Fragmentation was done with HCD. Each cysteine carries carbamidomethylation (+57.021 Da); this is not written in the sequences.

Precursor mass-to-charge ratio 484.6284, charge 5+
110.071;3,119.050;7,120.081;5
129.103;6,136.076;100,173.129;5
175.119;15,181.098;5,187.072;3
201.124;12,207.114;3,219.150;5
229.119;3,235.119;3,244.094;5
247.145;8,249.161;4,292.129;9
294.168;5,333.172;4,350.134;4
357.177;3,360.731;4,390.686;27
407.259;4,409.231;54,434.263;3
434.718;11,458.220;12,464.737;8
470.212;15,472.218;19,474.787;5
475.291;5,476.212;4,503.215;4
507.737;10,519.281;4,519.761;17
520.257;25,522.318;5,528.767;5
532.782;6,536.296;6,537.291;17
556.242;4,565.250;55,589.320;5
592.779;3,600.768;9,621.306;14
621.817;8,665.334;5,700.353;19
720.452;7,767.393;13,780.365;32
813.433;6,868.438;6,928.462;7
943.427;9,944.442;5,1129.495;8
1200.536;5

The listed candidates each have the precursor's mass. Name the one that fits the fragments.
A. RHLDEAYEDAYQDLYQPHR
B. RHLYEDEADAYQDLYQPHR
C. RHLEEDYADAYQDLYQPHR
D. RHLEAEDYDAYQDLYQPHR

(C)
Matches (b and y ions) = 15 for A, 17 for B, 21 for C and 16 for D.

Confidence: 99%
Assignments: y1+ (175.12), y3+ (409.23), y4+ (537.29), y5+ (700.35), y6+ (813.43), y7+ (928.46), y7++ (464.74), y8++ (528.77), b2+ (294.17), b4+ (536.30), b5+ (665.33), b5++ (333.17), b6+ (780.37), b6++ (390.69), b7+ (943.43), b7++ (472.22), b8++ (507.74), b9+ (1129.50), b9++ (565.25), b10+ (1200.54), b10++ (600.77), y4-H2O+ (519.28), y8-H2O++ (519.76), b9-H2O++ (556.24), AD internal (187.07), DL-CO internal (201.12), DL internal (229.12), PH internal (235.12), QD internal (244.09), YQ internal (292.13), DYA internal (350.13), QDL internal (357.18), H immonium (110.07), Y immonium (136.08)